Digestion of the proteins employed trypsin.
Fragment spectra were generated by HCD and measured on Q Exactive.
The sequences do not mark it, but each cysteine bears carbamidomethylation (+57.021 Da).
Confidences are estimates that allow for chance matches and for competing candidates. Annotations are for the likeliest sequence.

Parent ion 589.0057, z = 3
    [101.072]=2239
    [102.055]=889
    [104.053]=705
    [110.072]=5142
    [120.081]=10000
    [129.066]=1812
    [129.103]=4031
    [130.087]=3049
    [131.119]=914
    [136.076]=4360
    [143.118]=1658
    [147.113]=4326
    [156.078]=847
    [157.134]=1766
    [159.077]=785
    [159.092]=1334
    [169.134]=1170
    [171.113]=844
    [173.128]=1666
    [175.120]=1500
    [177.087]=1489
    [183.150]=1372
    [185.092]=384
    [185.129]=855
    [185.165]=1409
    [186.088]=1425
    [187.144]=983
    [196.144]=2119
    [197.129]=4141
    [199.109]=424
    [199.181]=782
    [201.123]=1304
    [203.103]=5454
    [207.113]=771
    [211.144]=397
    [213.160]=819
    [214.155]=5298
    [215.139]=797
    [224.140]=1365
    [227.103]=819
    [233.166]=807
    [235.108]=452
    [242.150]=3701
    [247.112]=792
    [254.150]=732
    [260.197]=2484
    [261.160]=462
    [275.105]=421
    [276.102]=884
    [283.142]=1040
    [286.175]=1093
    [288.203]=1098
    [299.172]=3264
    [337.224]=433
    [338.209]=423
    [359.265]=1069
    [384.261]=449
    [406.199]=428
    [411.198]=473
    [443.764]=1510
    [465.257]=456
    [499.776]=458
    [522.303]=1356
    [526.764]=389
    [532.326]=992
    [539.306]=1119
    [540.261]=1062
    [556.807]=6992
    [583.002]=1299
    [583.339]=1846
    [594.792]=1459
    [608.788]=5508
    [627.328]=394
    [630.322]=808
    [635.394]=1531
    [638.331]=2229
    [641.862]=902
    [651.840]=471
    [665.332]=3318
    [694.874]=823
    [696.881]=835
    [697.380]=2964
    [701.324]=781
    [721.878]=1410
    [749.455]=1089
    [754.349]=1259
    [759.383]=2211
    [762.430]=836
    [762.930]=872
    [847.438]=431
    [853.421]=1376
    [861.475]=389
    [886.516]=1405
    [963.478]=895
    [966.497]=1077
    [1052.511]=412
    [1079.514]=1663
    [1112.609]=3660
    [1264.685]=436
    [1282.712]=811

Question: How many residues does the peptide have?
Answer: It contains 15 residues.

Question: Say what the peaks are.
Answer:
147.113  y1 +K
260.197  y2 +L
359.265  y3 +V
749.455  y6 +NYI
886.516  y7 +H
443.764  y7^2
1112.609  y9 +PE
556.807  y9^2
1282.712  y11 +GL
641.862  y11^2
762.430  y13^2 +IQ
242.150  b2 +QI
129.103  y1-H2O
130.087  y1-NH3
696.881  y12-H2O^2
697.380  y12-NH3^2
224.140  b2-H2O
337.224  b3-H2O
338.209  b3-NH3
522.303  b5-H2O
635.394  b6-H2O
861.475  b8-H2O
499.776  b9-H2O^2
638.331  b11-H2O^2
694.874  b12-H2O^2
101.072  a1
214.155  a2
583.002  p-H2O^3
143.118  internal GL-CO
171.113  internal GL
183.150  internal LP-CO
185.165  internal IV-CO
186.088  internal QG
199.109  internal PE-CO
211.144  internal LP
213.160  internal IV
227.103  internal PE
299.172  internal IQG
754.349  internal PEHNYI
102.055  imm. E
110.072  imm. H
136.076  imm. Y
583.339  p-H2O^3+i
762.930  y13^2+i

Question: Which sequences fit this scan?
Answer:
* QIIQGLPEHNYIVLK, 99%

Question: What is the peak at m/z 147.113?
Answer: m/z: 147.113 | Ion: y1 | Description: the last residue (K), charge 1+

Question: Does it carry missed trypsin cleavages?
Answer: It has none.